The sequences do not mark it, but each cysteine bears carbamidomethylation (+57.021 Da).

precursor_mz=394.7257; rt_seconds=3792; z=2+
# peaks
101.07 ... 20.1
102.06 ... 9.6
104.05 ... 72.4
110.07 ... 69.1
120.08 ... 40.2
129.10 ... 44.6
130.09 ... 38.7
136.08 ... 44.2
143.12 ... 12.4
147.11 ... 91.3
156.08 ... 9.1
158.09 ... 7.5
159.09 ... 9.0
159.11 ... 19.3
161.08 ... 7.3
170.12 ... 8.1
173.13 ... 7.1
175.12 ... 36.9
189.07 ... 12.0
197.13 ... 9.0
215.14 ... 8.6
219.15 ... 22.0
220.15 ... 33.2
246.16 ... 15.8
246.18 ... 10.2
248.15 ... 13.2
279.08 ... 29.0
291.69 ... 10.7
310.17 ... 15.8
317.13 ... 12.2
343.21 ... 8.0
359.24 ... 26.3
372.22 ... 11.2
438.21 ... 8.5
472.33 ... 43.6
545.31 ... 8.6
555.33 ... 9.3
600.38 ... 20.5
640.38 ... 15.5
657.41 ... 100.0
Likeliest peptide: MGQLLAR (50%) / MGQILAR (50%)
I/L variants: identical fragment masses.
Observed mass: 787.437 Da
Fragment ions under the best match:
y1: 175.12
y2: 246.16
y3: 359.24
y4: 472.33
y5: 600.38
y6: 657.41
b2: 189.07
b3: 317.13
y1-NH3: 158.09
y6-NH3: 640.38
a2: 161.08
Imm-Q: 101.07
Imm-M: 104.05

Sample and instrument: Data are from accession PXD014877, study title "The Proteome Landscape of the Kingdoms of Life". Sample details: organism: Gallus gallus; fraction: high-pH fraction 7. Digestion: trypsin. The instrument in this experiment was Q Exactive; ions were fragmented by HCD.